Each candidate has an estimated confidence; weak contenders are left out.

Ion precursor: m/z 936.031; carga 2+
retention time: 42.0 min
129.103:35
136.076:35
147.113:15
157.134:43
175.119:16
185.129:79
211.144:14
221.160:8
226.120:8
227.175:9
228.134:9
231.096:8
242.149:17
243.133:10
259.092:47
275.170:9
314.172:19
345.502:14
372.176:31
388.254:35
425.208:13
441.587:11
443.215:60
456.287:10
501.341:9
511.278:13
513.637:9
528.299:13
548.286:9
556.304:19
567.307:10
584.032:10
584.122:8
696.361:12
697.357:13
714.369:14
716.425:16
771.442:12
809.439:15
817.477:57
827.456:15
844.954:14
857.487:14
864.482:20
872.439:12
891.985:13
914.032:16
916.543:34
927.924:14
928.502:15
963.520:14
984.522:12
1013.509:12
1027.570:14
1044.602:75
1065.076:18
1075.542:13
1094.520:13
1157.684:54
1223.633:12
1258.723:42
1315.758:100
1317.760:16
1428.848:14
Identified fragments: y12 (1315.758) | b2 (185.129) | y9 (1044.602) | b4 (443.215) | y7 (817.477) | y10 (1157.684) | internal-EE (259.092) | a2 (157.134) | y11 (1258.723) | y1-H2O (129.103) | y3 (388.254) | y8 (916.543) | internal-LEE (372.176) | b5 (556.304) | b3 (314.172) | internal-LQ (242.149) | y6 (716.425) | b8-H2O (809.439) | b8 (827.456) | y1 (147.113) | y9-NH3 (1027.570) | y13 (1428.848) | b7 (714.369) | y16-NH3(2+) (891.985) | a5 (528.299) | b4-H2O (425.208) | b7-H2O (696.361) | internal-LE (243.133) | y4 (501.341) | y2 (275.170) | internal-QV (228.134) | internal-IL (227.175) | internal-EE-CO (231.096)
Ranked matches:
- ALEELGTLQVTSQILQK	very high, 99%
Elemental formula: C82H143N21O28
Calculated mass: 1870.0411 Da
Explained intensity: 70%
Backbone bonds with an ion: 14 of 16
Protein: Hepatoma-derived growth factor-related protein 2 (HDGFL2, Q7Z4V5)
Species: Homo sapiens
Stretches of unproven order: A1-L2, S12-Q13

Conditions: Species of origin: Homo sapiens. Fragmentation | HCD.